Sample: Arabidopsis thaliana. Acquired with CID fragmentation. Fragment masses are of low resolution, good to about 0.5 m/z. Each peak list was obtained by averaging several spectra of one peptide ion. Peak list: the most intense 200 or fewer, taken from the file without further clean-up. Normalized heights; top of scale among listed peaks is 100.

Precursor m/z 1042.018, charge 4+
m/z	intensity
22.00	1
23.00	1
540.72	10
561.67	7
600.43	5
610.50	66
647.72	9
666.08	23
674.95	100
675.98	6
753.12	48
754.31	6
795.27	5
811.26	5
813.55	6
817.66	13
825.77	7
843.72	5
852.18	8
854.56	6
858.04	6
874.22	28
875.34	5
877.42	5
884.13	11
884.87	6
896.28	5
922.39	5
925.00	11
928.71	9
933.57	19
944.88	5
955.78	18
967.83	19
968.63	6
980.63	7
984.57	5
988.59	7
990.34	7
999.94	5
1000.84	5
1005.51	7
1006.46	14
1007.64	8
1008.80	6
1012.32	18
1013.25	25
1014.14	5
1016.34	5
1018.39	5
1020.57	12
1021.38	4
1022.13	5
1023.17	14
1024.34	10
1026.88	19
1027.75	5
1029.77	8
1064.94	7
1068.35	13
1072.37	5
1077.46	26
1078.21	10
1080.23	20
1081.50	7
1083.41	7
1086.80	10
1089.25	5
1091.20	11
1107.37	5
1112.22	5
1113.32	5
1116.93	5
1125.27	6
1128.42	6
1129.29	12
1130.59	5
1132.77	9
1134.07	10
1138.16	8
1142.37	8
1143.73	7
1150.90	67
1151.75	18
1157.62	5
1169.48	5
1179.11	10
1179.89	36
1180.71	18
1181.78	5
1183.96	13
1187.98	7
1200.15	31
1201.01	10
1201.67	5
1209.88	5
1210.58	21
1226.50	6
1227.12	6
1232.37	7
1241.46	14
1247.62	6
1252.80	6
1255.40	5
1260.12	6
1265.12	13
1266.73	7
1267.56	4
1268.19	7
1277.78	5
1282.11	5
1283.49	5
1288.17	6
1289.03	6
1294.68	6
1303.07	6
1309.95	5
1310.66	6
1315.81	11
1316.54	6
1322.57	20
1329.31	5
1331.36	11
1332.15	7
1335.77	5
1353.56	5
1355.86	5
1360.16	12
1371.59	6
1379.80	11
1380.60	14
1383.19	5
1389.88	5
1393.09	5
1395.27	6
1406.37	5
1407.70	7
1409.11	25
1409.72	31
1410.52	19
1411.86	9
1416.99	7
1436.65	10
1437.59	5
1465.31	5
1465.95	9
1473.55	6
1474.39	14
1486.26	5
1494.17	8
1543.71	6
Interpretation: (itraq8)-AAMM(ox)ELIVDLDDEVM(ox)ENYLEGVEPDEATVK(itraq8)R (55%); alternatively (itraq8)-AAM(ox)MELIVDLDDEVM(ox)ENYLEGVEPDEATVK(itraq8)R (45%)
Localization is not certain.
Source protein: Elongation factor G, chloroplastic (CPEFG, Q9SI75) | Location: 299-329 | Protein's organism: Arabidopsis thaliana
Labelled peaks (best match): y9²⁺ (674.95); y17²⁺ (1150.90); y8²⁺ (610.50); y11²⁺ (753.12); b8 (1179.89); y18²⁺ (1200.15); y13²⁺ (874.22); y16²⁺ (1077.46); y20²⁺ or b20-H2O²⁺ (1322.57); b6 (967.83); b8 M+1 (1180.71); y14²⁺ (955.78); y16-H2O²⁺ (1068.35); y19²⁺ (1265.12); y12²⁺ (817.66); y21²⁺ (1379.80); b20²⁺ (1331.36); y22²⁺ (1436.65); y23²⁺ (1494.17); b6 M+1 (968.63); b5 (854.56)